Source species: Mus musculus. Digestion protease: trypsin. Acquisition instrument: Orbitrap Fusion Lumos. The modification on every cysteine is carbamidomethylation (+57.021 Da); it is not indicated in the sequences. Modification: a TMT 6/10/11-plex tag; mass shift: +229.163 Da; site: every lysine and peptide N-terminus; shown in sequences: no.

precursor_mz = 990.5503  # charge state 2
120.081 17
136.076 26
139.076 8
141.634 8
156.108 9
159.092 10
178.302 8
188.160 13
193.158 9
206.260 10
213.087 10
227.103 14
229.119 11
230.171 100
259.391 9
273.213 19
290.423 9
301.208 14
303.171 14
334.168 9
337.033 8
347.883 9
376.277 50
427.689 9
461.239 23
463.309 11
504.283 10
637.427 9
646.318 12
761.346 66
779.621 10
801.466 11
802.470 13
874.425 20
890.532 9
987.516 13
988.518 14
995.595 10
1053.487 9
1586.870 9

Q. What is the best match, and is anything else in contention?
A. ACANDLLIDEFLK
Certainty: 99%
Lower-ranked matches: none close

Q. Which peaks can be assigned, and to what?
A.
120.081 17 imm F
136.076 26 ?
139.076 8 ?
141.634 8 ?
156.108 9 ?
159.092 10 ?
178.302 8 ?
188.160 13 ?
193.158 9 ?
206.260 10 ?
213.087 10 ?
227.103 14 ?
229.119 11 ?
230.171 100 whole tag
259.391 9 ?
273.213 19 a1
290.423 9 ?
301.208 14 b1
303.171 14 ?
334.168 9 ?
337.033 8 ?
347.883 9 ?
376.277 50 y1
427.689 9 ?
461.239 23 b2
463.309 11 ?
504.283 10 a3
637.427 9 ?
646.318 12 b4
761.346 66 b5
779.621 10 ?
801.466 11 ?
802.470 13 ?
874.425 20 b6
890.532 9 ?
987.516 13 b7
988.518 14 b7 M+1
995.595 10 ?
1053.487 9 ?
1586.870 9 ?

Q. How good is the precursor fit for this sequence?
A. Against the calculated m/z of 990.5474, the error is +2.9 ppm.

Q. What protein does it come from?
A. Mitogen-activated protein kinase kinase kinase 5 (Map3k5, O35099), residues 934 to 946.

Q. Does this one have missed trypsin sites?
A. No, none.

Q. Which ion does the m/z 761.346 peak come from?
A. The m/z 761.346 peak is b5, meaning the first 5 residues (ACAND), charge 1+.